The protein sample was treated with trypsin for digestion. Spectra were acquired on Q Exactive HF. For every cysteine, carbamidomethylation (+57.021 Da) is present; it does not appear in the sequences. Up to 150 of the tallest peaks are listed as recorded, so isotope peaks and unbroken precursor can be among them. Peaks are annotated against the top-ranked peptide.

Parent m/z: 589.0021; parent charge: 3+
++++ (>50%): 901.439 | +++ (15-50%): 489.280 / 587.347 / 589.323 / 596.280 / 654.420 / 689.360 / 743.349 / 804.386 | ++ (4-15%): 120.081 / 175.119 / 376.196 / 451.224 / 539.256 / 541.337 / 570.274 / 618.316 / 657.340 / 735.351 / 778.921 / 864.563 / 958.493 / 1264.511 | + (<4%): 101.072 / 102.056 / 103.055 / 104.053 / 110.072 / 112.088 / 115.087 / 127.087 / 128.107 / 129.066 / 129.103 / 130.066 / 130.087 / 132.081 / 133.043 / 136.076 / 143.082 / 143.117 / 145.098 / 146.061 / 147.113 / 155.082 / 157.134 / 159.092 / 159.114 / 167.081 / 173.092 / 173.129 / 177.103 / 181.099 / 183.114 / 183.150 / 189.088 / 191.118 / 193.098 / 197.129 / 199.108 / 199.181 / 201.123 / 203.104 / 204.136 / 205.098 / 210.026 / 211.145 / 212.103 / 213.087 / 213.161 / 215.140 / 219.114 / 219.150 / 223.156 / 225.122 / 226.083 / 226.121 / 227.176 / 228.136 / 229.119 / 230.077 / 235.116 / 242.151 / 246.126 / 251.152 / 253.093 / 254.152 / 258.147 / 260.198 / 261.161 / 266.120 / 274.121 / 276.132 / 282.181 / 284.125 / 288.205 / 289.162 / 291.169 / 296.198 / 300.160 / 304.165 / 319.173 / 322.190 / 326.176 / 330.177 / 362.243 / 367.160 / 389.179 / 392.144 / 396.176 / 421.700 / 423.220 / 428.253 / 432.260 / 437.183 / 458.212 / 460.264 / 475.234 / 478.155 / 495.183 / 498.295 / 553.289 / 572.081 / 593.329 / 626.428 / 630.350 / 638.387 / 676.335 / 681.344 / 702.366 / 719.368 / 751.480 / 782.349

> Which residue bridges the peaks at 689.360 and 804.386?
The interval measures 115.026 and matches aspartate (D), residue mass 115.027.

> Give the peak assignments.
102.056 → imm. E
112.088 → imm. R-NH3
173.129 → internal LS-CO
175.119 → y1
183.114 → b2-NH3
183.150 → internal LP-CO
199.181 → internal LL-CO
201.123 → internal LS
211.145 → internal LP
213.087 → internal PD
213.161 → internal VL
227.176 → internal LL
229.119 → internal EV
258.147 → internal KE
284.125 → internal PDA
319.173 → y3
428.253 → b4
432.260 → y4
451.224 → y9^2+
489.280 → y5
541.337 → b5
618.316 → y6
626.428 → a6
630.350 → b12-NH3^2+
654.420 → b6
689.360 → y7
751.480 → b7
804.386 → y8
864.563 → b8
901.439 → y9

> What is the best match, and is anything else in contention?
#1 AKEVLLPLPDAEGLSGR 99%